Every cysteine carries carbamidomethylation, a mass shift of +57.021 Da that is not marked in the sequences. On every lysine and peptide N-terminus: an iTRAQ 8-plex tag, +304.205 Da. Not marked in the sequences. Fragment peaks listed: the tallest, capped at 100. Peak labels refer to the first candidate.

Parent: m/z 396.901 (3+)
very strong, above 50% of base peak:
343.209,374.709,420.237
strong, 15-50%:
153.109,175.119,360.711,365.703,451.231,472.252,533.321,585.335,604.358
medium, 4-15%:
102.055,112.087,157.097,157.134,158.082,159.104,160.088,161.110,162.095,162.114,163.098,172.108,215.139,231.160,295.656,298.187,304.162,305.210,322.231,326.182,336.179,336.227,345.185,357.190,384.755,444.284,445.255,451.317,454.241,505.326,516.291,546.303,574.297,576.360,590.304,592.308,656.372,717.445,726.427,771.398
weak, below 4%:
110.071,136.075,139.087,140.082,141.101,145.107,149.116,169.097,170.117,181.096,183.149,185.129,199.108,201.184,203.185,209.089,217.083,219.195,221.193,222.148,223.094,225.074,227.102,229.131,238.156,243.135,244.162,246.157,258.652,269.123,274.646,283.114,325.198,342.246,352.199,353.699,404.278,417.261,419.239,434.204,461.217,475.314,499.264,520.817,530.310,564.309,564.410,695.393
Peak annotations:
175.119: y1+
246.157: y2+
343.209: y3+
172.108: y3++
472.252: y4+
585.335: y5+
656.372: y6+
420.237: b1+
533.321: b2+
604.358: b3+
717.445: b4+
229.131: y2-NH3+
325.198: y3-H2O+
326.182: y3-NH3+
454.241: y4-H2O+
505.326: a2+
576.360: a3+
141.101: internal PA-CO
157.134: internal LA-CO
169.097: internal PA
185.129: internal LA
199.108: internal EP-CO
215.139: internal LE-CO
227.102: internal EP
243.135: internal LE
102.055: immonium E
112.087: immonium R-NH3
305.210: cleaved tag
Peptide call: DLALEPAR [99%]
Mods: only the fixed ones
Formula: C45[13C]7H89N14[15N]O16
Matched intensity: 49%
Bonds covered: 7 of 7
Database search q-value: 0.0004
Protein's organism: Phaeodactylum tricornutum
Neutral mass: 1187.681 Da

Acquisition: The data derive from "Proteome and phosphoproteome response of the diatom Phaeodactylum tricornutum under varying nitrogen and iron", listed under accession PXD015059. Species of origin: Phaeodactylum tricornutum. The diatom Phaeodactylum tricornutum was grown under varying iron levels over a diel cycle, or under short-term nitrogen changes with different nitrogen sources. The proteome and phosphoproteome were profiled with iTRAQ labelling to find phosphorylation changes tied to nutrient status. Sample details: material: cells. The enzyme used for digestion was trypsin. Run on LTQ Orbitrap Velos.